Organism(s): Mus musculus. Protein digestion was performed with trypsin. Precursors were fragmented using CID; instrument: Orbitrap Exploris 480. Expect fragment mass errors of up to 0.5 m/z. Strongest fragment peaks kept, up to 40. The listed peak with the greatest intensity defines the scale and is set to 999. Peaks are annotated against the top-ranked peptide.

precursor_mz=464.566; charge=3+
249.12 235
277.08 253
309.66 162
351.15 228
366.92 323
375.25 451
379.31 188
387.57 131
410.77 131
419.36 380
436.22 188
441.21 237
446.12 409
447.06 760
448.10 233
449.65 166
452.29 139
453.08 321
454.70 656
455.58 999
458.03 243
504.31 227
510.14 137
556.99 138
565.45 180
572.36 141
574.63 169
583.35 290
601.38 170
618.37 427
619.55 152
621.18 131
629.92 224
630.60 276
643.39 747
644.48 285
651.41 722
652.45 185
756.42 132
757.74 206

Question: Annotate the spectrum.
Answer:
mz,ion
375.25,y3 +SLR
504.31,y4 +E
618.37,y5 +N
410.77,y7 2+ +AM
583.35,y10 2+ +ESE
572.36,b5
643.39,b6 +A
619.55,y5 M+1
644.48,b6 M+1

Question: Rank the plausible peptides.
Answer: LLESEAMNESLR (confidence 99%)

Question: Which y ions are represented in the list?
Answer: y3, y4, y5, y7 and y10.

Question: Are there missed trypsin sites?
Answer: The peptide contains none.

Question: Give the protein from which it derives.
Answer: Kinesin-like protein KIF21B (Kif21b, Q9QXL1), residues 493 to 504.

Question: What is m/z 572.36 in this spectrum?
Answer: m/z 572.36 is assigned as b5, that is, the first 5 residues (LLESE), charge 1+.